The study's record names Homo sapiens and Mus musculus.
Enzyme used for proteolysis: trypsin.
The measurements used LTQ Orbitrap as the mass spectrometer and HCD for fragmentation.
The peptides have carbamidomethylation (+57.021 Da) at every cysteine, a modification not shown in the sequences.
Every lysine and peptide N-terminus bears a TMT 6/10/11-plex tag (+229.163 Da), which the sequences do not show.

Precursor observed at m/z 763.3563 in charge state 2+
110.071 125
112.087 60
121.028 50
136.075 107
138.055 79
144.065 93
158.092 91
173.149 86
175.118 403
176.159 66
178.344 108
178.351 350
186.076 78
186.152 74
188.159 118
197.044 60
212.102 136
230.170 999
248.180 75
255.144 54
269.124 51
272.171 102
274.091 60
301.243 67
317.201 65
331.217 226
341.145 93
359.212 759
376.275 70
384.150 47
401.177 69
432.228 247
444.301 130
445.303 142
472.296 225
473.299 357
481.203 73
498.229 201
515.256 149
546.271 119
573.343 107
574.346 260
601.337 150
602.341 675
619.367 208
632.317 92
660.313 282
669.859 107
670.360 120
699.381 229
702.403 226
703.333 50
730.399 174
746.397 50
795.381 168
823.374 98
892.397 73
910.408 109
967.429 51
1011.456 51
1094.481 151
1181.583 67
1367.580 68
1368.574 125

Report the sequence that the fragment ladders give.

A neutral mass of 1524.698 Da follows from the precursor at m/z 763.3563 with charge 2+.

y ions, from the C-terminus, starting at water plus a proton (19.018):
y1 175.118: +156.100 = R
y? 515.256: +340.138 = a gap that this step does not resolve
y? 703.333: +188.077 = maybe G + M, or S + T; order not shown
y? 1094.481: +391.148 = a gap that this step does not resolve
The last y ion falls 431.22 short of MH+, which corresponds to maybe A + M, or D + S, after taking off the terminal +229.16; order not shown

Start at 1.007 (a proton) and follow the b series from the N-terminus:
b1 317.201: +316.194 = S with the terminal +229.16
b2 432.228: +115.027 = D
b3 546.271: +114.043 = N
b4 660.313: +114.042 = N
b5 823.374: +163.061 = Y
b6 910.408: +87.034 = S
b7 1011.456: +101.048 = T

These steps get as far as SDNNYST<gap 340.138>R, leaving the gaps open.

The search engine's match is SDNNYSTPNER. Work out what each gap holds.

PNE weighs 340.138, for the gap of 340.138.
The peptide's calculated mass is 1524.701 Da.

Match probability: 99%
Fragment matches: 112.087 (immonium R-NH3), 136.075 (immonium Y), 158.092 (y1-NH3), 175.118 (y1), 230.170 (whole tag), 317.201 (b1), 341.145 (internal PNE), 401.177 (y3-NH3), 432.228 (b2), 498.229 (y4-NH3), 515.256 (y4), 546.271 (b3), 632.317 (a4), 660.313 (b4), 703.333 (y6), 795.381 (a5), 823.374 (b5), 892.397 (b6-H2O), 910.408 (b6), 1011.456 (b7), 1094.481 (y9)